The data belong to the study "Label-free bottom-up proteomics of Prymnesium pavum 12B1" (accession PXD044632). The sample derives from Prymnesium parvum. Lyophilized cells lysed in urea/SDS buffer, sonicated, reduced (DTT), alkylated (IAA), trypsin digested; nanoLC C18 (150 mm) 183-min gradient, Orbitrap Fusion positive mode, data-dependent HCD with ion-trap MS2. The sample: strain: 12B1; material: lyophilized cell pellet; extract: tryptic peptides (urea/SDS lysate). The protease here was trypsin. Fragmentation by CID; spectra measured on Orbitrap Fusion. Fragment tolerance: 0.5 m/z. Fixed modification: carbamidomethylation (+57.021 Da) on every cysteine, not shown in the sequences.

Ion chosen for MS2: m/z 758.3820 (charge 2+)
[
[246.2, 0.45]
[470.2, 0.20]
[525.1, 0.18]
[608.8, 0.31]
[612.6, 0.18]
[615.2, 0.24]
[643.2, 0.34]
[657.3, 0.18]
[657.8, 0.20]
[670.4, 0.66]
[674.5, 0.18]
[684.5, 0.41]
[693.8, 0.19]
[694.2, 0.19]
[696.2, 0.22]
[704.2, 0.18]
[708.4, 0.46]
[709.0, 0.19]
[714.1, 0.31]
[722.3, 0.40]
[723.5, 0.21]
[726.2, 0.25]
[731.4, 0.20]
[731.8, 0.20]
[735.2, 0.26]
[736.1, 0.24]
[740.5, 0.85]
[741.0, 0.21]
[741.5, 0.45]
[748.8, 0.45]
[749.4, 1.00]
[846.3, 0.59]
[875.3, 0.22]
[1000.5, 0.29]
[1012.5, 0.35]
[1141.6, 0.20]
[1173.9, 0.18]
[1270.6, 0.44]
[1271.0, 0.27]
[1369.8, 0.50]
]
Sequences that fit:
1. LREGVDNEVEEVK | high
PTMs: none
Elemental formula: C63H106N18O25
Precursor error: -5.4 ppm
Share of listed intensity explained: 32%
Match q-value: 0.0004
Protein: peptidylprolyl isomerase (AB1Y20_015325, A0AB34K159)
Organism: Prymnesium parvum
Fragment annotation:
y2: 246.2
b6: 670.4
p-H2O++: 749.4
y7: 846.3
b9: 1012.5
b10: 1141.6
b11: 1270.6
b12: 1369.8